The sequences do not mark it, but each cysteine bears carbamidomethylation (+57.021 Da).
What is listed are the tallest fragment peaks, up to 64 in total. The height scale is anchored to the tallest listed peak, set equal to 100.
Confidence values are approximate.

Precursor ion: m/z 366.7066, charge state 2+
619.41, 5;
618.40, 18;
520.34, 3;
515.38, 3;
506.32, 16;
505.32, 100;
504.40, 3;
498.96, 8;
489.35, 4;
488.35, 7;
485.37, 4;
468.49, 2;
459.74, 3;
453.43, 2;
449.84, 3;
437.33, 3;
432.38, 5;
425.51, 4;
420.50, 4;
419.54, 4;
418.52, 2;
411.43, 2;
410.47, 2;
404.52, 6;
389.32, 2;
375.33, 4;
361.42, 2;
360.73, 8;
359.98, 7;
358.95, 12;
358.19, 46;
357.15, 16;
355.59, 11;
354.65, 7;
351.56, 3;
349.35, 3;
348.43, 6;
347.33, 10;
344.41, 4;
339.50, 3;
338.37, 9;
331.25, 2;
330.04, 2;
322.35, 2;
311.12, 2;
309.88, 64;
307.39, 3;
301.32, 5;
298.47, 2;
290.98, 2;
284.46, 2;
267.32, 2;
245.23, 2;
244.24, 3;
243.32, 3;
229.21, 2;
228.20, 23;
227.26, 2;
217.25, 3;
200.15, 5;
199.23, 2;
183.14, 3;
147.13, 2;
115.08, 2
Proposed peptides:
- GGLFGGPK: 0.99
Modified residues: none | Theoretical neutral mass: 731.3966 Da | Precursor mass error: +2.8 ppm | Matched intensity: 67% | Bonds covered: 7 of 7 | Measured neutral mass: 731.399 Da | Order not fixed by the main ion series: none
Peak identities: y5 505.32, y6++ 309.88, y4 358.19, b3 228.20, y6 618.40, b4-H2O 357.15, y5 M+1 506.32, a4 347.33, y7++ 338.37, y5-NH3 488.35, y3 301.32, y6 M+1 619.41, a3 200.15, b5 432.38, b4 375.33, y2 244.24, y1 147.13, b2 115.08

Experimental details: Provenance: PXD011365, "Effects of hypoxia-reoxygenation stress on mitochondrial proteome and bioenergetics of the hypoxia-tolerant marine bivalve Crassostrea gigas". Biological source: Magallana gigas. Sample details: material: gill mitochondria; extract: phosphoprotein-enriched mitochondrial proteins. Digested with trypsin. MS2 resolution: low (0.5 m/z tolerance).